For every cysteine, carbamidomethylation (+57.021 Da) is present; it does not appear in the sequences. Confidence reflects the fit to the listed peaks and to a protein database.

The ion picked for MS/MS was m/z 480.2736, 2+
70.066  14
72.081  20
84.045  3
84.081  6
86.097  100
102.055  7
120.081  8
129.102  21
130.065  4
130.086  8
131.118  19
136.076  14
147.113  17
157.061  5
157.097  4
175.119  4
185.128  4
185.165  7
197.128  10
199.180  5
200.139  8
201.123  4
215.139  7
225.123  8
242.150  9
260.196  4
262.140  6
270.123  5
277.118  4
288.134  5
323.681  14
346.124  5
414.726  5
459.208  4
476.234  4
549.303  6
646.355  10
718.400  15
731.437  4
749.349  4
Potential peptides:
1) LQTEDILK	0.50
Ions assigned:
| m/z | ion |
|---|---|
| 84.045 | imm E-18 |
| 84.081 | imm K-17 |
| 86.097 | imm L/I |
| 102.055 | imm E |
| 129.102 | y(1)-18 |
| 130.086 | y(1)-17 |
| 147.113 | y(1) |
| 225.123 | b(2)-17 |
| 242.150 | b(2) |
| 260.196 | y(2) |
| 346.124 | internal TED |
| 414.726 | y(7)-18(2+) |
| 459.208 | internal TEDI |
| 718.400 | y(6) |

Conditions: In terms of species, the sample is from Porites lobata. Experimental condition: material: coral fragment; extract: host S9 post-mitochondrial protein fraction, tryptic digest. Proteolysis: trypsin. The instrument in this experiment was Q Exactive; ions were fragmented by HCD.